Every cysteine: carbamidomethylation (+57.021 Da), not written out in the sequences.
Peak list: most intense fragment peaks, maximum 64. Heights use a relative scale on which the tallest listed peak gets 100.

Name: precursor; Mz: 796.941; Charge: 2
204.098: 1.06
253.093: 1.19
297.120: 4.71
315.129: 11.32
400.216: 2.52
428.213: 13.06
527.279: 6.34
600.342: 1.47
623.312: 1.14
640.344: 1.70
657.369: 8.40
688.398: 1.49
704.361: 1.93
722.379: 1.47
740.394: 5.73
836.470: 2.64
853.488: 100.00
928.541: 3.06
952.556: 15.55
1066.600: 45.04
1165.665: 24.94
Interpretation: (+27.99)-TGQIVNVPVGPGTLGR
Estimated probability: 0.30
Fragment matches: b3-18 (297.12) | b3 (315.13) | a4 (400.22) | b4 (428.21) | b5 (527.28) | y6 (600.34) | b6-18 (623.31) | y7-17 (640.34) | y7 (657.37) | b7-18 (722.38) | b7 (740.39) | y9-17 (836.47) | y9 (853.49) | y10 (952.56) | y11 (1066.60) | y12 (1165.67)

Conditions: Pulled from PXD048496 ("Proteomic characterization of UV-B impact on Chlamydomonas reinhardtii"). In terms of species, the sample is from Chlamydomonas reinhardtii. Sample conditions: material: cells, membrane-enriched pellet; treatment: UV-B; time: 16 h; medium: High Salt Medium. Peptides were generated by digestion with trypsin. Recorded on Q Exactive HF.